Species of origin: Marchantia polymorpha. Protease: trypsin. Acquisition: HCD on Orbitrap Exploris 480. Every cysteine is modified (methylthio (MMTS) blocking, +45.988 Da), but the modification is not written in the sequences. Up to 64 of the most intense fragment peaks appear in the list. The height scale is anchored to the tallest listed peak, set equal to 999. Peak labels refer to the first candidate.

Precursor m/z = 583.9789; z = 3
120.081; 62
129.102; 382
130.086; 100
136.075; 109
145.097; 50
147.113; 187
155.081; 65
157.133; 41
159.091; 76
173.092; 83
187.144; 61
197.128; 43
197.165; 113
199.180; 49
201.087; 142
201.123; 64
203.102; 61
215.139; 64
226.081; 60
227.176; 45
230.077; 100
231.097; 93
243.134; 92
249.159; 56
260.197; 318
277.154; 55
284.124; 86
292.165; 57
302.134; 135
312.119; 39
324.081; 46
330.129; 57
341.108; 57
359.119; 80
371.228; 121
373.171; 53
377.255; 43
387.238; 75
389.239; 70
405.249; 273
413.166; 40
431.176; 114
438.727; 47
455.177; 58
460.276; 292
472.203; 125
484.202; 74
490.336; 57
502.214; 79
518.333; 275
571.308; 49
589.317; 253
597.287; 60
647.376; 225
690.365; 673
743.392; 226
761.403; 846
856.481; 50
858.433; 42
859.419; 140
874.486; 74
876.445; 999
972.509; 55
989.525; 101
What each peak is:
147.113 y1 +K
260.197 y2 +L
389.239 y3 +E
460.276 y4 +A
589.317 y5 +E
690.365 y6 +T
761.403 y7 +A
874.486 y8 +L
292.165 b2 +KY
405.249 b3 +I
518.333 b4 +L
647.376 b5 +E
876.445 b7 +ND
438.727 b7++
989.525 b8 +L
129.102 y1-H2O
130.086 y1-NH3
371.228 y3-H2O
571.308 y5-H2O
743.392 y7-H2O
856.481 y8-H2O
387.238 b3-H2O
858.433 b7-H2O
859.419 b7-NH3
972.509 b8-NH3
377.255 a3
490.336 a4
145.097 AT-CO internal
155.081 AT-H2O internal
173.092 AT internal
199.180 IL-CO internal
201.087 EA internal
203.102 TE-CO internal
215.139 LE-CO internal
227.176 IL internal
230.077 ND internal
231.097 TE internal
243.134 LE internal
249.159 YI-CO internal
277.154 YI internal
284.124 ATE-H2O internal
302.134 ATE internal
312.119 EAE-H2O internal
330.129 EAE internal
341.108 END-H2O internal
359.119 END internal
373.171 ATEA internal
431.176 TEAE internal
472.203 LEND internal
136.075 imm Y
Sequence: KYILENDLATEAELK
How sure: very high, 99%
Elemental formula: C78H128N18O27
Explained intensity: 90%
Bond coverage: 12 of 14
From protein: Pyruvate dehydrogenase E1 component subunit alpha (AXG93_1052s1020, A0A176VU04)
Protein positions: 360-374
Species: Marchantia polymorpha
Observed mass: 1748.915 Da